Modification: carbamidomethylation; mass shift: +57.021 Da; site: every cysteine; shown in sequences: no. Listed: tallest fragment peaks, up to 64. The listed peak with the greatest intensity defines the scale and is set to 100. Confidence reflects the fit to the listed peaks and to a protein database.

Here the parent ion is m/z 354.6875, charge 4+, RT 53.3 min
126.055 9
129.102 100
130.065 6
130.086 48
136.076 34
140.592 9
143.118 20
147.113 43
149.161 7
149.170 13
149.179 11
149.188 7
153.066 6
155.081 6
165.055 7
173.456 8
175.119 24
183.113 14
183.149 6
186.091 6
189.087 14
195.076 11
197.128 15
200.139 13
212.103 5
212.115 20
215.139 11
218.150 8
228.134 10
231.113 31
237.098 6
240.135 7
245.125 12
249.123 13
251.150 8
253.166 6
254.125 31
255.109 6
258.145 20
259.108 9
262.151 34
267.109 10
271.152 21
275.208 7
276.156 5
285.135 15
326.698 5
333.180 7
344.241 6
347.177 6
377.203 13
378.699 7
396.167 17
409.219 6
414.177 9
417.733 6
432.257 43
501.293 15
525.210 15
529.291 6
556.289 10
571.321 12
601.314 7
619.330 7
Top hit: NRIEFHEITEK
P(correct): 99%
Alternative assignments: none found
PTMs: none; Calculated monoisotopic mass: 1414.7205 Da; Precursor error: +0.3 ppm; Share of listed intensity explained: 35%; Backbone bonds with an ion: 6 of 10; Protein match: DNA topoisomerase 1 (topA, D5RCN1); Organism: Fusobacterium nucleatum; Observed mass: 1414.721 Da; Stretches of unproven order: N1-R2, I3-F5, E7-I8
Peaks accounted for: {"129.102": "y1-H2O", "130.086": "y1-NH3", "147.113": "y1", "254.125": "b2-NH3", "258.145": "y2-H2O", "271.152": "b2", "276.156": "y2", "377.203": "y3", "378.699": "y6++", "396.167": "int(EFH-H2O)", "414.177": "int(EFH)", "601.314": "y5-H2O", "619.330": "y5"}

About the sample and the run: Taxon: Fusobacterium nucleatum subsp. nucleatum ATCC 23726. The sample: strain: ATCC 23726; material: cells; genome: NZ_CP028109.1. Digestion: trypsin. Instrument = Orbitrap Fusion; fragmentation = HCD.